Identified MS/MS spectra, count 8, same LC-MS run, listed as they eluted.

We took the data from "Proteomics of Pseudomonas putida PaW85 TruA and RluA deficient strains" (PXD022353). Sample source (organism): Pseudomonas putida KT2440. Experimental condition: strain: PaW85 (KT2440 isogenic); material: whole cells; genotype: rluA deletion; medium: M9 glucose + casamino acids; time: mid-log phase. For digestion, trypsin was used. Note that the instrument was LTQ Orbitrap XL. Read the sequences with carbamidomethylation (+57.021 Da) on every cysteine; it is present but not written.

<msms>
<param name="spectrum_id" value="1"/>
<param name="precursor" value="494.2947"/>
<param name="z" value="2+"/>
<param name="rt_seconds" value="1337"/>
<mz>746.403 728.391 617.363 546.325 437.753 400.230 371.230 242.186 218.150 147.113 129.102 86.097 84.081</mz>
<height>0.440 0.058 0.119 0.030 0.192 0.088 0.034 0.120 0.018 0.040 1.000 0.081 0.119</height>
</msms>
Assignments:
m/z 147.113: y1+
m/z 218.150: y2+
m/z 546.325: y5+
m/z 617.363: y6+
m/z 746.403: y7+
m/z 437.753: y8++
m/z 242.186: b2+
m/z 371.230: b3+
m/z 129.102: y1-H2O+
m/z 728.391: y7-H2O+
m/z 84.081: immonium K-NH3
m/z 86.097: immonium L/I
Best match: LKEAAEKAK
Confidence: 99%
Monoisotopic mass: 986.5760 Da; Backbone bonds with an ion: 6 of 8

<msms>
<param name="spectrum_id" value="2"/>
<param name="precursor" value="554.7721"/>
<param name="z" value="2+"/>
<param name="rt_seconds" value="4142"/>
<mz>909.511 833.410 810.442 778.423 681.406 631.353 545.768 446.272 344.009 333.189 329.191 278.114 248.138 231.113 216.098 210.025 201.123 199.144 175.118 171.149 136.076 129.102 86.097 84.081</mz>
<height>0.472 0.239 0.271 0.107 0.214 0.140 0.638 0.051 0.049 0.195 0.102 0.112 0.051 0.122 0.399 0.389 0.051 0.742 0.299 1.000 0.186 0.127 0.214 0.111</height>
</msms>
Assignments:
m/z 175.118: y1+
m/z 333.189: y3+
m/z 446.272: y4+
m/z 631.353: y6+
m/z 833.410: y8+
m/z 248.138: a2+
m/z 545.768: prec-H2O++
m/z 86.097: immonium L/I
Best match: QFSDGQLGTR
Confidence: 99%
Monoisotopic mass: 1107.5309 Da; Backbone bonds with an ion: 5 of 9

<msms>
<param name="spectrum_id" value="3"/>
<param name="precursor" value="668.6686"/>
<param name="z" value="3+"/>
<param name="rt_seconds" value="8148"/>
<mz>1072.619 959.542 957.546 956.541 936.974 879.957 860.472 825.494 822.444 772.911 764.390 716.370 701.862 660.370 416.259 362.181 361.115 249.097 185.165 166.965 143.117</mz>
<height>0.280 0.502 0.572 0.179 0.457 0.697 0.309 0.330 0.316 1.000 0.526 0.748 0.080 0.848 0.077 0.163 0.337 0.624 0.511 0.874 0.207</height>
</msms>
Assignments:
m/z 716.370: y12++
m/z 772.911: y13++
m/z 822.444: y14++
m/z 879.957: y15++
m/z 936.974: y16++
m/z 361.115: b3+
m/z 764.390: y13-NH3++
Best match: MNDVLWRPSTTQIEASR
Confidence: 90%
Monoisotopic mass: 2002.9895 Da; Backbone bonds with an ion: 5 of 16

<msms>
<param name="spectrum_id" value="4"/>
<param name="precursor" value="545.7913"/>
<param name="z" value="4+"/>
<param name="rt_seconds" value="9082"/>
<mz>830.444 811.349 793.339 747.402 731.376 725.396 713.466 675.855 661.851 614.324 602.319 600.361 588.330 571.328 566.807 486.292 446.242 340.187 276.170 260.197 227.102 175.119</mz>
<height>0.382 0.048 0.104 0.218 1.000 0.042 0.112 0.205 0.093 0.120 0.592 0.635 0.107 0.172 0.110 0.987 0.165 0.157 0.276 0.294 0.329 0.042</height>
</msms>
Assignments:
m/z 260.197: y2+
m/z 486.292: y4+
m/z 731.376: y6+
m/z 830.444: y7+
m/z 276.170: b2+
m/z 747.402: b7+
m/z 566.807: b10++
m/z 602.319: b11++
m/z 675.855: b12++
m/z 725.396: b13++
m/z 227.102: internal-PE
m/z 340.187: internal-PEI
m/z 446.242: internal-QAFV
Best match: FKAEASLKEQAFVMNPEIK
Confidence: 90%
Monoisotopic mass: 2179.1347 Da; Backbone bonds with an ion: 8 of 18

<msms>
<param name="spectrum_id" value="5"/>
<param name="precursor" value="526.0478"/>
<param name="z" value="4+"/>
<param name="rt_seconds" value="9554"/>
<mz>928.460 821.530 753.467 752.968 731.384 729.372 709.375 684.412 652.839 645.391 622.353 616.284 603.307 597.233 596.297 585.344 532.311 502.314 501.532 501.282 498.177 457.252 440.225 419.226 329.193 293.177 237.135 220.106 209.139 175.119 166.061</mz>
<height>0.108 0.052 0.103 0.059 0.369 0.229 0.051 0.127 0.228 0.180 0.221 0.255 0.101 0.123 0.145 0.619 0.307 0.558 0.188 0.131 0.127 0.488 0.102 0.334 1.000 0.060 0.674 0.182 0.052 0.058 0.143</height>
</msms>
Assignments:
m/z 175.119: y1+
m/z 329.193: y3+
m/z 457.252: y4+
m/z 585.344: y5+
m/z 293.177: y5++
m/z 684.412: y6+
m/z 752.968: y13++
m/z 502.314: y13+++
m/z 622.353: y16+++
m/z 501.282: y17++++
m/z 237.135: b2+
m/z 596.297: b10++
m/z 652.839: b11++
m/z 709.375: b12++
m/z 440.225: y4-NH3+
m/z 209.139: a2+
m/z 498.177: internal-HNMD
m/z 501.532: y17++++ isotope
m/z 753.467: y13++ isotope
Best match: VHNMDPLRDLLLVKQPGR
Confidence: 99%
Monoisotopic mass: 2100.1626 Da; Backbone bonds with an ion: 10 of 17
Probably co-isolated: RMQEALAQLLGQSK [z=3] - y4+ 419.226, y5+ 532.311, b5+ 616.284, y6+ 645.391, b6+ 729.372, b8+ 928.460

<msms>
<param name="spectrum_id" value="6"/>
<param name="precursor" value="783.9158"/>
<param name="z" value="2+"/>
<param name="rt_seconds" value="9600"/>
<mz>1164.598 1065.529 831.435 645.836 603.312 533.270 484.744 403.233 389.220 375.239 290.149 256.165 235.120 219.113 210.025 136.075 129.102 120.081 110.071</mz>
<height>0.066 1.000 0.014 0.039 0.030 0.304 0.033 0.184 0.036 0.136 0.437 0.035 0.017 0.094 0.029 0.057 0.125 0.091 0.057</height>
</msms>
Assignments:
m/z 603.312: y5+
m/z 484.744: y8++
m/z 1065.529: y9+
m/z 533.270: y9++
m/z 1164.598: y10+
m/z 219.113: b2+
m/z 290.149: b3+
m/z 403.233: b4+
m/z 375.239: a4+
m/z 235.120: internal-PH
m/z 256.165: internal-AAL
m/z 110.071: immonium H
m/z 120.081: immonium F
Best match: FAALVPHLDEELGR
Confidence: 99%
Monoisotopic mass: 1565.8202 Da; Backbone bonds with an ion: 6 of 13

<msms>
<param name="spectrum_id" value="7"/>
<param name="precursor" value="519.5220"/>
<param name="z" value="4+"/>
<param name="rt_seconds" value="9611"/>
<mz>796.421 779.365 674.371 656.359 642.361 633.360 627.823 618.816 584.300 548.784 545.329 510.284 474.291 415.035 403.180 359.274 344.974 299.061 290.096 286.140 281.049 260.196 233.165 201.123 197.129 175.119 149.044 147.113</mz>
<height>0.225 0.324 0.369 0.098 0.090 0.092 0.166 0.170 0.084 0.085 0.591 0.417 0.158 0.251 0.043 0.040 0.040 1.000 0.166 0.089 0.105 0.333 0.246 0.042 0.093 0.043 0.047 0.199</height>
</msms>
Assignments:
m/z 147.113: y1+
m/z 260.196: y2+
m/z 474.291: y4+
m/z 545.329: y5+
m/z 674.371: y6+
m/z 290.096: b3+
m/z 403.180: b4+
m/z 548.784: b10++
m/z 584.300: b11++
m/z 627.823: b12++
m/z 656.359: y6-H2O+
m/z 618.816: b12-H2O++
m/z 201.123: internal-VT
m/z 286.140: internal-ADV
Best match: SSDLIKHVTDASFEADVLK
Confidence: 99%
Monoisotopic mass: 2074.0582 Da; Backbone bonds with an ion: 10 of 18

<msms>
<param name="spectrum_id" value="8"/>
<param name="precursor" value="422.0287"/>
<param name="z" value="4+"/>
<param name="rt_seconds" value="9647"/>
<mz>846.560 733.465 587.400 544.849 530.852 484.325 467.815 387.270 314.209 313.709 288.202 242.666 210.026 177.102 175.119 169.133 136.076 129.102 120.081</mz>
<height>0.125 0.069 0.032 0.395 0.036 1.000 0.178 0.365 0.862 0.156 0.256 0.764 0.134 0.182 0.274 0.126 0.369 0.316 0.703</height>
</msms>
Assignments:
m/z 175.119: y1+
m/z 288.202: y2+
m/z 387.270: y3+
m/z 484.325: y4+
m/z 242.666: y4++
m/z 467.815: b9++
m/z 544.849: b11++
Best match: GGKLVLRPLPGLPVIR
Confidence: 90%
Monoisotopic mass: 1684.0876 Da; Backbone bonds with an ion: 6 of 15